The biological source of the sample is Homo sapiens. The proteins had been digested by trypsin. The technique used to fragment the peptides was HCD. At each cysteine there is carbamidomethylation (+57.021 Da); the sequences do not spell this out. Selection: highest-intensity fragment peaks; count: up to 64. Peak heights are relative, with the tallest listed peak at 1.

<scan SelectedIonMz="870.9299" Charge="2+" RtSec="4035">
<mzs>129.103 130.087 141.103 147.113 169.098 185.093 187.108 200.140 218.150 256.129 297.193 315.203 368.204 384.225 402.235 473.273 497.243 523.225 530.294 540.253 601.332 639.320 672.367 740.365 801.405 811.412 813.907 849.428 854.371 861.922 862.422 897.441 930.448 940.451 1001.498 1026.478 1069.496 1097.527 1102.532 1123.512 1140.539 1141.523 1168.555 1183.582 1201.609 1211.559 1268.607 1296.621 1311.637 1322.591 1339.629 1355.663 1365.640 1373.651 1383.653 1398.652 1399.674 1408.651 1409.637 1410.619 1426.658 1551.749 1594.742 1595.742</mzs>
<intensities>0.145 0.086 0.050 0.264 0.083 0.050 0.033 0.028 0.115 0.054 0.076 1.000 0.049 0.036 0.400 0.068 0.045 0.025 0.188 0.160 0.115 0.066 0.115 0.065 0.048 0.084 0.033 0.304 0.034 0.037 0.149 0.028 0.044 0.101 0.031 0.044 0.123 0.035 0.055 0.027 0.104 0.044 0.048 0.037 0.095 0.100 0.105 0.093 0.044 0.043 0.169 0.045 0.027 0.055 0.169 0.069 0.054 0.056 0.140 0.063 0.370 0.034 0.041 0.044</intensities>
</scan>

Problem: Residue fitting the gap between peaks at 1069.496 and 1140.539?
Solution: The observed gap, 71.043, agrees with the residue mass of alanine (A), 71.037.

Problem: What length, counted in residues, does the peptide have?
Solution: 18 residues in total.

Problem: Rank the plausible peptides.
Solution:
- [Carbamyl]-APRGDVTAEEAAGASPAK (confidence 99%)

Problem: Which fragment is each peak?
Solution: {"y3+": 315.203, "y4+": 402.235, "b15+": 1426.658, "y1+": 147.113, "y6+": 530.294, "b14+": 1339.629, "b5+": 540.253, "prec-NH3++": 862.422, "y1-H2O+": 129.103, "b15-NH3+": 1409.637, "b10+": 1069.496, "y8+": 672.367, "y2+": 218.150, "y7+": 601.332, "b13+": 1268.607, "b11+": 1140.539, "b9+": 940.451, "b12+": 1211.559, "y13+": 1201.609, "y1-NH3+": 130.087, "b8+": 811.412, "int PA": 169.098, "y3-H2O+": 297.193, "y5+": 473.273, "b6+": 639.320, "b7+": 740.365, "b15-H2O+": 1408.651, "y12+": 1102.532, "y15+": 1373.651, "int ASP": 256.129, "int SP": 185.093, "int PA-CO": 141.103, "b3+": 368.204, "y9+": 801.405, "y15-H2O+": 1355.663, "y10+": 930.448, "b17+ 13C": 1595.742, "a14+": 1311.637, "b14-NH3+": 1322.591, "b17+": 1594.742, "y13-H2O+": 1183.582, "prec-H2O++": 861.922, "y4-H2O+": 384.225, "y17++": 813.907, "y11+": 1001.498, "y2-H2O+": 200.140, "b11-NH3+": 1123.512, "b5-NH3+": 523.225}

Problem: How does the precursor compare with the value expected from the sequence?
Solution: Against the calculated m/z of 870.9292, the error is +0.8 ppm.

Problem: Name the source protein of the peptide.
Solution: MARCKS-related protein (MARCKSL1, P49006), residues 8 to 25.